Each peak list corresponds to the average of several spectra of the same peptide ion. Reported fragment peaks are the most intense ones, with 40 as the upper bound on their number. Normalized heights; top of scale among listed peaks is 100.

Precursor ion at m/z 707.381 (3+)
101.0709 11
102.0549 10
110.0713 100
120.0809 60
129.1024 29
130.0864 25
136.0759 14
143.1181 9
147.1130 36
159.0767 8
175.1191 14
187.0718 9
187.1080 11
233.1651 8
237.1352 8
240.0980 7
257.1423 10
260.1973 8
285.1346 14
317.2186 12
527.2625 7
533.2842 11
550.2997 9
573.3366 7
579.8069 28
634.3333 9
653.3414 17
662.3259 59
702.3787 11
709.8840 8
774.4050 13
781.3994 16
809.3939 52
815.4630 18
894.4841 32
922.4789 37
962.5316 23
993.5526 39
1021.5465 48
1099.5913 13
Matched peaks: {"y1": 147.1130, "y2": 260.1973, "y3": 317.2186, "y5": 573.3366, "y6": 702.3787, "y7": 815.4630, "y8": 962.5316, "y9": 1099.5913, "y9^2": 550.2997, "b5": 533.2842, "b6": 662.3259, "b7": 809.3939, "b8": 922.4789, "b9": 1021.5465, "b10^2": 579.8069, "b11^2": 653.3414, "b12^2": 709.8840, "b13^2": 774.4050, "y1-18": 129.1024, "y1-17": 130.0864, "a6": 634.3333, "a7": 781.3994, "a8": 894.4841, "a9": 993.5526, "int(TG)": 159.0767, "int(VH)": 237.1352, "int(HF-28)": 257.1423, "int(HF)": 285.1346, "int(HFLE)": 527.2625, "Q immonium": 101.0709, "E immonium": 102.0549, "H immonium": 110.0713, "F immonium": 120.0809}
First choice: RFTGAEFIVHFLEQQGIK
Estimated confidence: confident, 99%
Modified residues: none; Source protein: Acetolactate synthase isozyme 1 large subunit (ilvB, P08142); Organism: Escherichia coli

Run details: The biological material was derived from Escherichia coli. Dissociation method: HCD.